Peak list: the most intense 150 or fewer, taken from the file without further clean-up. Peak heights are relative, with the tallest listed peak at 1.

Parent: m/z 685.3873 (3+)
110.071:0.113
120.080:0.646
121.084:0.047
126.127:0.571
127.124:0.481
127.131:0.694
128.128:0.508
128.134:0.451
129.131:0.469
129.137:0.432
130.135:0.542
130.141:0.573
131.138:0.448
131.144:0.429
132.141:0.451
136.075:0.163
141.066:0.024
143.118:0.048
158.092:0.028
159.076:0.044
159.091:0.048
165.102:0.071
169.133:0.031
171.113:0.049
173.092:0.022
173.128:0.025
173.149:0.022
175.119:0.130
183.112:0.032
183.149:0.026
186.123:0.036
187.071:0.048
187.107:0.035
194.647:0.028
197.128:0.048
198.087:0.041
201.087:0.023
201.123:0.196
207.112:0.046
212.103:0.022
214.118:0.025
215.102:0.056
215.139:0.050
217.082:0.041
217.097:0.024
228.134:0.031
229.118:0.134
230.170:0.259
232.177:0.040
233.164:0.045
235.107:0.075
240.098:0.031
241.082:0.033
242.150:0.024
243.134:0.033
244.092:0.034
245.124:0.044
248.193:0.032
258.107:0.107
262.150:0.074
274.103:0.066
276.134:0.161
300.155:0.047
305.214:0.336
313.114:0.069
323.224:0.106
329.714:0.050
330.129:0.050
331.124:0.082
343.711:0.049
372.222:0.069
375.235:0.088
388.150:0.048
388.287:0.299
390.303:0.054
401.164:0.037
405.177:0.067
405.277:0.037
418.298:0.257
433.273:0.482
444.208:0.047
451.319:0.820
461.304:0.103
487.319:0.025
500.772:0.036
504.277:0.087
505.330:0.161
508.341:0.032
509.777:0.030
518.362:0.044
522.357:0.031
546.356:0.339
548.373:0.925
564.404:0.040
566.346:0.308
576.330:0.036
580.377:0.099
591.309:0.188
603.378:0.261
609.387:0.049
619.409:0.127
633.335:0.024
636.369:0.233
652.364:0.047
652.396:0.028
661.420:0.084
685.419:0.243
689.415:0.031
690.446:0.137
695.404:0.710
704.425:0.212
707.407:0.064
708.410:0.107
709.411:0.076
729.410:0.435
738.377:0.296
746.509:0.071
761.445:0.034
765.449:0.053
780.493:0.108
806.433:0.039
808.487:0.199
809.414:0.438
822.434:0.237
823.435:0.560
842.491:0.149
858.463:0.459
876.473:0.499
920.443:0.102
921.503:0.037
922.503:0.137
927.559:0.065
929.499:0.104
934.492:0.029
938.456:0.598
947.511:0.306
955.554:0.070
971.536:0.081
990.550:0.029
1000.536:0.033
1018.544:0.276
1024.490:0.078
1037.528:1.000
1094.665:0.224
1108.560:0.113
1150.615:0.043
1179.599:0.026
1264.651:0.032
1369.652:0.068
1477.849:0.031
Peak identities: 120.080 -> imm. F, 121.084 -> imm. F+i, 126.127 -> tag reporter, 127.124 -> tag reporter, 127.131 -> tag reporter, 128.128 -> tag reporter, 128.134 -> tag reporter, 129.131 -> tag reporter, 129.137 -> tag reporter, 130.135 -> tag reporter, 130.141 -> tag reporter, 131.138 -> tag reporter, 131.144 -> tag reporter, 132.141 -> tag reporter, 136.075 -> imm. Y, 305.214 -> tag ion, 405.177 -> internal FQE, 451.319 -> y1, 566.346 -> y2, 580.377 -> b2, 661.420 -> internal K[TMTpro]DI, 695.404 -> b3, 729.410 -> y3, 780.493 -> a4, 808.487 -> b4, 842.491 -> y4, 927.559 -> a5, 955.554 -> b5, 971.536 -> y5
Call: FK[TMTpro]DIFQEIYDK[TMTpro] (confident, 99%)
Mods: a TMTpro tag on K2 and a TMTpro tag on K11 | Molecular formula: C85[13C]14H150N16[15N]4O26 | Calculated monoisotopic mass: 2053.1381 Da | Share of listed intensity explained: 42% | Backbone bonds with an ion: 9 of 10 | Source protein: Isocitrate dehydrogenase [NADP] cytoplasmic (Idh1, O88844) | Residues: 223-233

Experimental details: The specimen is from Mus musculus. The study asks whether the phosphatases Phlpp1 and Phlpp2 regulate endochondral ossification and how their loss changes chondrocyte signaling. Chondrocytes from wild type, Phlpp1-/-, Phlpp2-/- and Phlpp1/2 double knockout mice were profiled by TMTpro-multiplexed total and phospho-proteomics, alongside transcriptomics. Experimental condition: material: chondrocytes; extract: total protein (unenriched); fraction: 09. Digestion protease: trypsin. Source instrument: Orbitrap Fusion Lumos.